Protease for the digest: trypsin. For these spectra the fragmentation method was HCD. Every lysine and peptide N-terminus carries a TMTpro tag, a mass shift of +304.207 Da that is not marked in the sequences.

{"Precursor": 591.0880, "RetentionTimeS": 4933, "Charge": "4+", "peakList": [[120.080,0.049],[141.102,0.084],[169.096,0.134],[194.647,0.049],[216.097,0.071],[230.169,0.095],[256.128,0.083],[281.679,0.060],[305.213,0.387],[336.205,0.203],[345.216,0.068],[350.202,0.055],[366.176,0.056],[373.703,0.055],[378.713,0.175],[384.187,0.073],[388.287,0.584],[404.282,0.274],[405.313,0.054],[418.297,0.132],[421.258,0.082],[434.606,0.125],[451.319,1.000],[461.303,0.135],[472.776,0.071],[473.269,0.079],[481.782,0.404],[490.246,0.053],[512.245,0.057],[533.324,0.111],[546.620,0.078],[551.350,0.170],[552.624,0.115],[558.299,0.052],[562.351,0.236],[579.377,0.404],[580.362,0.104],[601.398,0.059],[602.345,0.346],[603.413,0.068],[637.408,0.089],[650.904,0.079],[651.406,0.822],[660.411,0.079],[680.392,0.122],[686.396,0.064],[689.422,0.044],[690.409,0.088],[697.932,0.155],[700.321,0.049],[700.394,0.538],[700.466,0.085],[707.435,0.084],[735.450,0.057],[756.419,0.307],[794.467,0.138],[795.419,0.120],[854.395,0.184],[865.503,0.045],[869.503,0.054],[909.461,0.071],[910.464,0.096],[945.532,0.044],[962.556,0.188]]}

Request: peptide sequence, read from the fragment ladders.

The uncharged mass of the precursor at m/z 591.0880 (4+) is 2360.323 Da.

The y ladder begins at 19.018 (water plus a proton) and is read from the C-terminus:
y1 451.319: +432.301 = K(+304.21)
y2 579.377: +128.058 = Q
y3 707.435: +128.058 = Q
y4 794.467: +87.032 = S
y5 865.503: +71.036 = A
y6 962.556: +97.053 = P
How far from the last y ion to MH+? 1398.77 = a stretch that the mass alone does not identify

b series, read from the N-terminus, starting from a proton (1.007):
b1 418.297: +417.290 = L/I with the terminal +304.21
b2 533.324: +115.027 = D
b3 700.321: +166.997 = S(+79.97)
b5 854.395: +154.074 = a gap that may be G + P (this step gives no order)

The complement of y 962.556 lies 545.39 from b 854.395: a gap that may be K(+304.21) + L/I (this step gives no order)

These singly charged ions give only part of the sequence: LDS(ph)[gap 154.074][gap 545.39]PASQQK. L is written for L/I.

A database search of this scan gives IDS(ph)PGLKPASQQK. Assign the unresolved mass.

Gap 154.074 -> PG (154.074)
Gap 545.39 -> LK(tmtpro) (545.386)
The peptide's calculated mass is 2360.329 Da.

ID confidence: very high, 99%
Peak labels: 141.102 is int(PA-CO) | 169.096 is int(PA) | 216.097 is int(SQ) | 256.128 is int(PAS) | 281.679 is y2-NH3^2+ | 305.213 is cleaved tag | 384.187 is int(PASQ) | 418.297 is b1 | 451.319 is y1 | 472.776 is y6-H2O^2+ | 473.269 is y6-NH3^2+ | 481.782 is y6^2+ | 512.245 is int(PASQQ) | 533.324 is b2 | 562.351 is y2-NH3 | 579.377 is y2 | 601.398 is int(KPA) | 602.345 is b3-H3PO4 | 603.413 is int(GLK) | 651.406 is b7-H3PO4^2+ | 689.422 is y7-NH3^2+ | 690.409 is y3-NH3 | 697.932 is y7^2+ | 700.321 is b3 | 700.394 is b7^2+ | 700.466 is int(PGLK) | 707.435 is y3 | 735.450 is b9-H3PO4^2+ | 756.419 is b5-H3PO4 | 794.467 is y4 | 854.395 is b5 | 865.503 is y5 | 869.503 is b6-H3PO4 | 945.532 is y6-NH3 | 962.556 is y6